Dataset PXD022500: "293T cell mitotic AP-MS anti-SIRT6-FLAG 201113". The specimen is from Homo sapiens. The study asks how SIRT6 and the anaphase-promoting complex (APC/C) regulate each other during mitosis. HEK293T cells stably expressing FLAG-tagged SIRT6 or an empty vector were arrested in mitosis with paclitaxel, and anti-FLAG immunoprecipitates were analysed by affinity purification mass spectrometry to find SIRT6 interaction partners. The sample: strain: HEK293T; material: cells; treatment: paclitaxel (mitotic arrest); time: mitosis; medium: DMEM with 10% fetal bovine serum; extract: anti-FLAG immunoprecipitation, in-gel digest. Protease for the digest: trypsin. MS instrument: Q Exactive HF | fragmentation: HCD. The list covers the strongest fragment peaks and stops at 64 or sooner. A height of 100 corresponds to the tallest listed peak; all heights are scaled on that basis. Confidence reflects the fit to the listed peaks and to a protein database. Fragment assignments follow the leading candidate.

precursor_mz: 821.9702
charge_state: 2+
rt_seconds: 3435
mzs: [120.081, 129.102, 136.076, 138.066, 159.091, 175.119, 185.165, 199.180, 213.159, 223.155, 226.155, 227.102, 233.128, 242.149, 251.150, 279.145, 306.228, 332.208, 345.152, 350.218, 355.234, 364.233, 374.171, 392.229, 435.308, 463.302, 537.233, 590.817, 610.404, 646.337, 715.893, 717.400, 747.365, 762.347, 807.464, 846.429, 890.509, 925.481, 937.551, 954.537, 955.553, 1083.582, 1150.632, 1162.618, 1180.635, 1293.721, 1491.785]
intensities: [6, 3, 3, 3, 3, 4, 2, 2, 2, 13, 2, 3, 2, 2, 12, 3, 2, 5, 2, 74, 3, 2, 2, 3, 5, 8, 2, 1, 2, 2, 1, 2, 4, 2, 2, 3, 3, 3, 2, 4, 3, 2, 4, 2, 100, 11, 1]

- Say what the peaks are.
  y1 +R 175.119
y7 807.464
y8 +F 954.537
y9 +E 1083.582
y10 +P 1180.635
y10²⁺ 590.817
y11 +I 1293.721
y12²⁺ +H 715.893
b2 +VL 213.159
b3 +H 350.218
b4 +I 463.302
y10-H2O 1162.618
b3-H2O 332.208
a2 185.165
a4 435.308
int(LH-CO) 223.155
int(PE) 227.102
int(LH) 251.150
int(LHI) 364.233
int(PEF) 374.171
int(PEFY) 537.233
immonium F 120.081
immonium Y 136.076

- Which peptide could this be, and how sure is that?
  VLHIPEFYVGSILR (confidence 99%)

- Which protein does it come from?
  Large ribosomal subunit protein bL19m (MRPL19, P49406), residues 105 to 118.

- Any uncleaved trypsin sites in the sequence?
  None were missed.

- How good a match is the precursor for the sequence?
  Calculation gives m/z 821.9694, hence an error of +1.0 ppm.